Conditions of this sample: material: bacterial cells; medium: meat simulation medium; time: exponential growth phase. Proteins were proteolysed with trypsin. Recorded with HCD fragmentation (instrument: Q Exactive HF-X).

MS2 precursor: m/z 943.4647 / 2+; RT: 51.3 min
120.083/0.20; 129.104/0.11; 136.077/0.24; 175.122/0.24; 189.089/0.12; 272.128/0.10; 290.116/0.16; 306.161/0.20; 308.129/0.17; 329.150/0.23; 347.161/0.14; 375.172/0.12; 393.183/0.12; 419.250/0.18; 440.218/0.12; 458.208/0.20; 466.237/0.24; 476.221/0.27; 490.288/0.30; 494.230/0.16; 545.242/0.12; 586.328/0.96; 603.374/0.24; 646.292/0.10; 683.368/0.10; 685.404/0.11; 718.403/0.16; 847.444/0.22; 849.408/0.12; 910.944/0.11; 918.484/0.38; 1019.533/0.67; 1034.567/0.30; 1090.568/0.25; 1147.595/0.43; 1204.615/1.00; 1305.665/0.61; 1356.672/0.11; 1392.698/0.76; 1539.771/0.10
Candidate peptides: {"TSTGFSTGGATAEDIALMR": "99%"}
Mods: none
Formula: C78H128N22O30S
Calculated mass: 1884.8887 Da
Precursor mass error: +13.8 ppm
Explained intensity: 70%
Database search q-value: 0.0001
Protein's organism: Brochothrix thermosphacta
Stretches of unproven order: T1-S2, T3-G4
What each peak is: 120.083 is imm(F), 175.122 is y1, 189.089 is b2, 272.128 is b3-H2O, 306.161 is y2, 329.150 is b4-H2O, 347.161 is b4, 393.183 is internal STGF, 419.250 is y3, 466.237 is a5, 476.221 is b5-H2O, 490.288 is y4, 494.230 is b5, 603.374 is y5, 718.403 is y6, 847.444 is y7, 918.484 is y8, 1019.533 is y9, 1090.568 is y10, 1147.595 is y11, 1204.615 is y12, 1305.665 is y13, 1392.698 is y14, 1539.771 is y15